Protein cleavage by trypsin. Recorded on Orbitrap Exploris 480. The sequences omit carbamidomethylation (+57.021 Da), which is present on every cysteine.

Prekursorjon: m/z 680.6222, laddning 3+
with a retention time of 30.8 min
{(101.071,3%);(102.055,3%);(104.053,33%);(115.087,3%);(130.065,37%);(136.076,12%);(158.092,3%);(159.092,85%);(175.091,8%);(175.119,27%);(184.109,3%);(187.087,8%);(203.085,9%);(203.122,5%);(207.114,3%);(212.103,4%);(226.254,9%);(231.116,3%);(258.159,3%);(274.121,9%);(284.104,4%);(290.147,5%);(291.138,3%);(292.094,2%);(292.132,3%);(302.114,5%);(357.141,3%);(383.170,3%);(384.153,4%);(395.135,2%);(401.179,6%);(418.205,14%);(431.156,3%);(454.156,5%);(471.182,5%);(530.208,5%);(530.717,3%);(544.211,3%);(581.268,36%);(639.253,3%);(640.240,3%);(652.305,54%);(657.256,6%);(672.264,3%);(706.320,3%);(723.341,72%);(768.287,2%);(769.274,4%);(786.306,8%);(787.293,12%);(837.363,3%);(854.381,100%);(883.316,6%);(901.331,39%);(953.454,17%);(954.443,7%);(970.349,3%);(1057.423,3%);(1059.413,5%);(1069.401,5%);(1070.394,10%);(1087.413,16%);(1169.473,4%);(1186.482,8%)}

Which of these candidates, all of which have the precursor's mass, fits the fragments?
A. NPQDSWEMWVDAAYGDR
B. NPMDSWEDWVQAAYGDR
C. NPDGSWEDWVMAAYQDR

(C)

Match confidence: 99%
Assignments:
immonium Q 101.071
immonium E 102.055
immonium M 104.053
immonium Y 136.076
y1-17 158.092
immonium W 159.092
int. MA-28 175.091
y1 175.119
a2 184.109
int. MA 203.085
int. VM-28 203.122
b2 212.103
int. VM 231.116
int. SW 274.121
y2 290.147
y4^2+ 291.138
int. YQ 292.132
int. DW 302.114
int. PDGS 357.141
b4 384.153
y3-17 401.179
y3 418.205
int. WED 431.156
b5-17 454.156
b5 471.182
y4 581.268
b6-18 639.253
b6-17 640.240
y5 652.305
b6 657.256
int. PDGSWE 672.264
y6-17 706.320
y6 723.341
b7-18 768.287
b7-17 769.274
b7 786.306
y7-17 837.363
y7 854.381
b8-18 883.316
b8 901.331
y8 953.454
a9 1059.413
b9-18 1069.401
b9-17 1070.394
b9 1087.413
b10 1186.482